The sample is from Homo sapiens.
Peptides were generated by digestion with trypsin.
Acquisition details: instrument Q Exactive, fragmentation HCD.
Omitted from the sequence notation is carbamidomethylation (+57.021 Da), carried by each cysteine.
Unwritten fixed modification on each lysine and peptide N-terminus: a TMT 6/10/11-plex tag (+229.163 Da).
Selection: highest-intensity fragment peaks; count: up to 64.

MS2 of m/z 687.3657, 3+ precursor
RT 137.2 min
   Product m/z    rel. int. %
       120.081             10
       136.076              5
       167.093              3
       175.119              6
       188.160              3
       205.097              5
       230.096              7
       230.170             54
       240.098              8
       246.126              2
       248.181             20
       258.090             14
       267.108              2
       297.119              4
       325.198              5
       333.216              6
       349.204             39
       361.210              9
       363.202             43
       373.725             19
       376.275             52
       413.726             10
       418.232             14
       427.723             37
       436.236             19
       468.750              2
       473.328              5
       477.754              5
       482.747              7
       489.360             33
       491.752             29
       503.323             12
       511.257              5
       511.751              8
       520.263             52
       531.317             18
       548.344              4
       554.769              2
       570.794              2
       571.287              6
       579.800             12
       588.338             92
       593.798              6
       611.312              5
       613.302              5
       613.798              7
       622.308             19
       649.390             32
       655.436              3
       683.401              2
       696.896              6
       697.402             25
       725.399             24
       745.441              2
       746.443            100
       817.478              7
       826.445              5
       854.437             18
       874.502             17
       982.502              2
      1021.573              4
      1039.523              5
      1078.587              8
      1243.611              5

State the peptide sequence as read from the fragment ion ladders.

Precursor: m/z 687.3657; charge: 3+; neutral mass: 2059.075 Da.

In the y series, reading runs from the C-terminus and begins at water plus a proton (19.018):
y1 376.275: +357.257 = K(+229.16)
y2 489.360: +113.085 = L/I
y3 649.390: +160.030 = C(+57.02)
y4 746.443: +97.053 = P
y5 817.478: +71.035 = A
y6 874.502: +57.024 = G
y7 1021.573: +147.071 = F
y8 1078.587: +57.014 = G
The last y ion falls 981.50 short of MH+, which corresponds to residues left unassigned

b series (read from the N-terminus; start 1.007, a proton):
b1 361.210: +360.203 = M with the terminal +229.16
b2 418.232: +57.022 = G
b3 531.317: +113.085 = L/I
b4 588.338: +57.021 = G
b5 725.399: +137.061 = H
b6 854.437: +129.038 = E
b7 982.502: +128.065 = Q
b8 1039.523: +57.021 = G
b10 1243.611: +204.088 = a gap that could be F + G

It matches MGLGHEQGFGAPCLK, which is 2059.075 Da by calculation. Caveat: nothing in these steps tells L from I.

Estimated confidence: 99%
Fragment matches: 376.275 y1 | 489.360 y2 | 649.390 y3 | 325.198 y3^2+ | 746.443 y4 | 373.725 y4^2+ | 817.478 y5 | 874.502 y6 | 1021.573 y7 | 1078.587 y8 | 361.210 b1 | 418.232 b2 | 531.317 b3 | 588.338 b4 | 725.399 b5 | 363.202 b5^2+ | 854.437 b6 | 427.723 b6^2+ | 982.502 b7 | 491.752 b7^2+ | 1039.523 b8 | 520.263 b8^2+ | 593.798 b9^2+ | 1243.611 b10 | 622.308 b10^2+ | 482.747 b7-H2O^2+ | 511.257 b8-H2O^2+ | 511.751 b8-NH3^2+ | 613.302 b10-H2O^2+ | 613.798 b10-NH3^2+ | 333.216 a1 | 503.323 a3 | 697.402 a5 | 826.445 a6 | 205.097 int GF | 230.096 int PC-CO | 258.090 int PC | 267.108 int HE | 120.081 immonium F | 230.170 intact tag